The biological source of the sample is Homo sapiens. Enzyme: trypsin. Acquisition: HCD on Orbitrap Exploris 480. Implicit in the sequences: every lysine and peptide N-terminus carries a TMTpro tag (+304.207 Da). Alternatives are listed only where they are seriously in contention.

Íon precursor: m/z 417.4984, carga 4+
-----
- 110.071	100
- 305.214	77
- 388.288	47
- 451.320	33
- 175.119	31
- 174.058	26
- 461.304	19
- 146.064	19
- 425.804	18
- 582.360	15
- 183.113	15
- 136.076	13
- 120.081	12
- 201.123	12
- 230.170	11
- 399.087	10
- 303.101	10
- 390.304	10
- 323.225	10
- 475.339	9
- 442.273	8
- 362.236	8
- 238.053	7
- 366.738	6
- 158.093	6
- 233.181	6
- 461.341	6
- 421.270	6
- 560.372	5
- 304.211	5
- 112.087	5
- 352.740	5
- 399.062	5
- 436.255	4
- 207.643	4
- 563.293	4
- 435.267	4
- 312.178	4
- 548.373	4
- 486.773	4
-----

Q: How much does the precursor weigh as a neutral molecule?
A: 1665.964 Da, from (m/z − 1.00728) × 4.

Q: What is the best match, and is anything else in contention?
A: GRTLHCLMK, confident

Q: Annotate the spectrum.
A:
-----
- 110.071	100 [immonium H]
- 305.214	77 [intact tag]
- 388.288	47 [?]
- 451.320	33 [y1]
- 175.119	31 [?]
- 174.058	26 [?]
- 461.304	19 [?]
- 146.064	19 [?]
- 425.804	18 [?]
- 582.360	15 [y2]
- 183.113	15 [?]
- 136.076	13 [?]
- 120.081	12 [?]
- 201.123	12 [?]
- 230.170	11 [?]
- 399.087	10 [?]
- 303.101	10 [?]
- 390.304	10 [?]
- 323.225	10 [?]
- 475.339	9 [?]
- 442.273	8 [?]
- 362.236	8 [b1]
- 238.053	7 [?]
- 366.738	6 [b4²⁺]
- 158.093	6 [?]
- 233.181	6 [?]
- 461.341	6 [?]
- 421.270	6 [?]
- 560.372	5 [?]
- 304.211	5 [?]
- 112.087	5 [immonium R-NH3]
- 352.740	5 [?]
- 399.062	5 [?]
- 436.255	4 [?]
- 207.643	4 [?]
- 563.293	4 [?]
- 435.267	4 [b5²⁺]
- 312.178	4 [?]
- 548.373	4 [?]
- 486.773	4 [b6²⁺]
-----

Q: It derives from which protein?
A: Golgi apparatus protein 1 (GLG1, Q92896), residues 459 to 467.

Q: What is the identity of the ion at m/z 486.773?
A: m/z 486.773 is b6²⁺: the first 6 residues (GRTLHC), charge 2+.